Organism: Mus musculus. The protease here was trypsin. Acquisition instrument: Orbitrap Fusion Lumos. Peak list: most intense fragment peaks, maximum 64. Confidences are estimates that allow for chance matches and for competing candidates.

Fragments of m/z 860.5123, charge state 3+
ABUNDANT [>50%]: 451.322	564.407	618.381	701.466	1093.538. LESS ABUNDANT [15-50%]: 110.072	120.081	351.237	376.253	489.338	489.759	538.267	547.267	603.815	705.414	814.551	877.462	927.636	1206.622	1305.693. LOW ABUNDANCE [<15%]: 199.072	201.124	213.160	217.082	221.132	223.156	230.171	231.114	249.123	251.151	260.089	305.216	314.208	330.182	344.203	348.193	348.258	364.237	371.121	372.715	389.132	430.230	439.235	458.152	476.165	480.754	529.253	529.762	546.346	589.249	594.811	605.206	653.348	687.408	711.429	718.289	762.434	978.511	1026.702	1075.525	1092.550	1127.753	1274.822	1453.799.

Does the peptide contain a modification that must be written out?
Yes, this peptide carries a TMTpro tag on the N-terminus and a TMTpro tag on K18.

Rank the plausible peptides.
[TMTpro]-AIESGDTDLVFTVLLHLK[TMTpro] (highly likely, 90%)

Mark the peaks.
110.072 = imm H; 120.081 = imm F; 199.072 = int(ES-H2O); 201.124 = int(TV); 213.160 = int(LV); 217.082 = int(ES); 221.132 = int(FT-CO); 223.156 = int(LH-CO); 231.114 = int(FT-H2O); 249.123 = int(FT); 251.151 = int(LH); 260.089 = int(SGD); 305.216 = whole tag; 314.208 = int(TVL); 330.182 = int(VFT-H2O); 348.193 = int(VFT); 348.258 = a1; 351.237 = y3++; 364.237 = int(LLH); 376.253 = b1; 389.132 = int(ESGD); 451.322 = y1; 489.338 = b2; 564.407 = y2; 618.381 = b3; 687.408 = b4-H2O; 701.466 = y3; 705.414 = b4; 762.434 = b5; 814.551 = y4; 877.462 = b6; 927.636 = y5; 978.511 = b7; 1026.702 = y6; 1075.525 = b8-H2O; 1093.538 = b8; 1127.753 = y7; 1206.622 = b9; 1274.822 = y8; 1305.693 = b10

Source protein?
Vacuolar protein sorting-associated protein 16 homolog (Vps16, Q920Q4), residues 565 to 582.

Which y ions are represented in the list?
y1, y2, y3, y4, y5, y6, y7 and y8.